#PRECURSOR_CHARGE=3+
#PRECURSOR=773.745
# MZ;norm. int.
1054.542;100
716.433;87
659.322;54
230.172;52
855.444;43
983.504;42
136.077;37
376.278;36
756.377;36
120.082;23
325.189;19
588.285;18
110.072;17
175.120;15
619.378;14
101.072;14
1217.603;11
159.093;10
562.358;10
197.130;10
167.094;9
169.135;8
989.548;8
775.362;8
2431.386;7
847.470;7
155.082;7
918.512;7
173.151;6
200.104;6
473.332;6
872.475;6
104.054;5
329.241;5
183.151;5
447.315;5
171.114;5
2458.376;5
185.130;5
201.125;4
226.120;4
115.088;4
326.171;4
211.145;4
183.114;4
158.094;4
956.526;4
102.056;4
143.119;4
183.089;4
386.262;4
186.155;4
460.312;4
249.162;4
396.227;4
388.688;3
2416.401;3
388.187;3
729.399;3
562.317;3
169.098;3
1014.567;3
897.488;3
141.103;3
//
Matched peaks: 376.278 y1 | 562.358 y2 | 619.378 y3 | 716.433 y4 | 847.470 y5 | 918.512 y6 | 989.548 y7 | 588.285 b4 | 659.322 b5 | 756.377 b6 | 855.444 b7 | 983.504 b8 | 1054.542 b9 | 1217.603 b10 | 141.103 internal-AP-CO | 155.082 internal-PG | 169.098 internal-AP | 169.135 internal-PV-CO | 185.130 internal-IA | 197.130 internal-PV | 200.104 internal-QA | 325.189 internal-PVQ | 396.227 internal-APVQ | 101.072 imm. Q | 104.054 imm. M | 136.077 imm. Y | 159.093 imm. W | 230.172 intact tag
Putative peptide: [+229.1629]-ADGDAPVQAYIAAMPGWK[+229.1629] [99%]
Chemical formula: C100[13C]8H165N23[15N]2O29S
Theoretical neutral mass: 2318.2135 Da
Matched intensity: 76%
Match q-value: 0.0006
From protein: DUF1801 domain-containing protein (H16_B0885, Q0K2U7)
Location: 38-55
Protein's organism: Cupriavidus necator

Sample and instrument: organism=Cupriavidus necator H16. Experimental condition: strain: H16; material: cells. Enzyme used for proteolysis: trypsin. Acquired on Q Exactive. The peak lists were processed by MaxQuant, which moves fragments of known charge to their 1+ m/z.